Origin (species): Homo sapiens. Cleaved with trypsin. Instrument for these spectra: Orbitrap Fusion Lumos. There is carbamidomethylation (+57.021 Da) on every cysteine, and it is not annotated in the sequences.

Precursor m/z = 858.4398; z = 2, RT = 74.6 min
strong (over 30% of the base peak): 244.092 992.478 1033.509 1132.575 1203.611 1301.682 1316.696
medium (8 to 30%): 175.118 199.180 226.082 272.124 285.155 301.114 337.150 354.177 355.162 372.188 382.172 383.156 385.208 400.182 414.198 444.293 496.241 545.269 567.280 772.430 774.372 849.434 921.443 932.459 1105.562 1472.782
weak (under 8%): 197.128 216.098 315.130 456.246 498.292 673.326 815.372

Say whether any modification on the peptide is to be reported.
No, nothing to report.

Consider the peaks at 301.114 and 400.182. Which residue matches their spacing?
Here the gap is 99.068, a match for valine (V) with its residue mass of 99.068.

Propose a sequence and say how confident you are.
QDGVLAVTCAQEGVIR (prob. 0.99)

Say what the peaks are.
m/z 1033.509: y9
m/z 1203.611: y11
m/z 1316.696: y12
m/z 1132.575: y10
m/z 244.092: b2
m/z 932.459: y8
m/z 301.114: b3
m/z 383.156: b4-17
m/z 400.182: b4
m/z 496.241: b5-17
m/z 849.434: p-18(2+)
m/z 372.188: a4
m/z 444.293: y4
m/z 1472.782: y14
m/z 772.430: y7
m/z 175.118: y1
m/z 414.198: internal QEGV
m/z 382.172: b4-18
m/z 226.082: b2-18
m/z 567.280: b6-17
m/z 272.124: internal DGV
m/z 385.208: internal DGVL
m/z 315.130: internal QEG
m/z 216.098: a2